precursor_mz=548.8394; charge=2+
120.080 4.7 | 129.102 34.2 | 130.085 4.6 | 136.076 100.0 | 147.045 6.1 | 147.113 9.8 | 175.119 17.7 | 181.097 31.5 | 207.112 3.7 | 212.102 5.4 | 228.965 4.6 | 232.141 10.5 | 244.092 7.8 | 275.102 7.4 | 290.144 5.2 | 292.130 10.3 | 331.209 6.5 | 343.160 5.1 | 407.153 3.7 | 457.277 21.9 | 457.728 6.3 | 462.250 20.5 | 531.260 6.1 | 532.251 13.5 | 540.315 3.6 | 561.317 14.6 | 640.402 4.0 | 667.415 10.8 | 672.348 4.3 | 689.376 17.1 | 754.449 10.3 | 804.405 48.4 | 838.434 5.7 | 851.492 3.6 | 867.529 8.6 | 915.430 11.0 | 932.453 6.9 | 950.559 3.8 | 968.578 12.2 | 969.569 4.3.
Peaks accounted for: 147.113 y1 | 457.277 y4 | 667.415 y6 | 754.449 y7 | 867.529 y8 | 968.578 y9 | 640.402 b6 | 851.492 b8 | 950.559 b9 | 129.102 y1-18 | 130.085 y1-17
Ranked matches:
- KTLSPLPNVK: very high, 99%
Monoisotopic mass: 1095.6652 Da
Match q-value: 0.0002
Measured neutral mass: 1095.664 Da

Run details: Experimental condition: organism: Metallosphaera javensis and Candidatus Micrarchaeota ARM-1; material: whole cells; treatment: co-culture with symbiont ARM-1. Proteolysis: trypsin. Fragmentation by HCD; spectra measured on Orbitrap Exploris 480.